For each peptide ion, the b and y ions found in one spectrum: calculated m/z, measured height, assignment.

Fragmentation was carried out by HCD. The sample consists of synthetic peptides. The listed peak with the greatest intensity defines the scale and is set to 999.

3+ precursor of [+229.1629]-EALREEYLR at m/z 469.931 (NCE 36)
175.12   851 [y1],
288.20   148 [y2],
350.22   185 [b4 2+],
359.21   296 [b1],
414.74   111 [b5 2+],
430.25   777 [b2],
433.23   37 [y6 2+],
451.27   407 [y3],
479.26   999 [b6 2+],
489.77   37 [y7 2+],
525.29   370 [y8 2+],
543.33   296 [b3],
560.80   629 [b7 2+],
580.31   333 [y4],
617.34   296 [b8 2+],
709.35   444 [y5],
1120.58   37 [b7]

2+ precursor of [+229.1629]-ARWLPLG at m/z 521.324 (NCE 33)
189.12   100 [y2],
286.18   999 [y3],
378.74   629 [b4 2+],
399.26   80 [y4],
427.27   719 [b5 2+],
457.31   130 [b2],
483.81   959 [b6 2+],
643.39   70 [b3],
741.44   20 [y6],
756.47   350 [b4]

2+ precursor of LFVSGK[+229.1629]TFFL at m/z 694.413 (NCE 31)
132.10   10 [y1],
261.16   999 [b2],
279.17   310 [y2],
360.23   110 [b3],
426.24   20 [y3],
431.27   10 [b6 2+],
447.26   40 [b4],
481.80   40 [b7 2+],
514.80   50 [y7 2+],
527.29   20 [y4],
555.33   80 [b8 2+],
564.34   80 [y8 2+],
628.87   40 [b9 2+],
637.87   20 [y9 2+],
861.54   130 [b6],
884.54   70 [y5],
941.57   330 [y6],
962.59   90 [b7],
1028.60   929 [y7],
1109.66   140 [b8],
1127.67   529 [y8],
1274.73   30 [y9]